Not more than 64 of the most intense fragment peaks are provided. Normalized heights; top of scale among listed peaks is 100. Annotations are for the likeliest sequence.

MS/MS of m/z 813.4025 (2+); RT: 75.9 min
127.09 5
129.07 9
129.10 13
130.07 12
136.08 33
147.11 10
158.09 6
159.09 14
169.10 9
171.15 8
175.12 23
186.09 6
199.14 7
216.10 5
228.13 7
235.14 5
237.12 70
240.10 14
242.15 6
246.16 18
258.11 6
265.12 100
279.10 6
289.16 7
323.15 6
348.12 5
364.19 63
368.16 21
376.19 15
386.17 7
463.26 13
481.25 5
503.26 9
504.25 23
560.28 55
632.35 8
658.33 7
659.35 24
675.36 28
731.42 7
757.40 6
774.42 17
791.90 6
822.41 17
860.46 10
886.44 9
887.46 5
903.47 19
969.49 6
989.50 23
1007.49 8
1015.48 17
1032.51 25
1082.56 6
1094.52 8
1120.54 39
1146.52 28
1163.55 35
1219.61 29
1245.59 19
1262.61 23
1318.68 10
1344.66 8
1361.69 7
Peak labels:
175.12  y1 +R
289.16  y2 +N
376.19  y3 +S
504.25  y4 +Q
675.36  y5 +K(carb)
774.42  y6 +V
903.47  y7 +E
1032.51  y8 +E
1163.55  y9 +M
1262.61  y10 +V
1361.69  y11 +V
265.12  b2 +TY
364.19  b3 +V
463.26  b4 +V
158.09  y1-NH3
658.33  y5-NH3
757.40  y6-NH3
886.44  y7-NH3
1015.48  y8-NH3
1146.52  y9-NH3
1245.59  y10-NH3
1344.66  y11-NH3
237.12  a2
171.15  int. VV-CO
199.14  int. VV
216.10  int. QS
136.08  Imm-Y
Putative IDs:
- TYVVMEEVK(carb)QSNR (0.90)
Modified residues: carbamylation on K9 | Chemical formula: C68H112N20O24S | Precursor error: +1.6 ppm | Matched intensity: 58%

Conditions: Proteins were digested with trypsin. Spectra were recorded on Q Exactive HF using HCD fragmentation.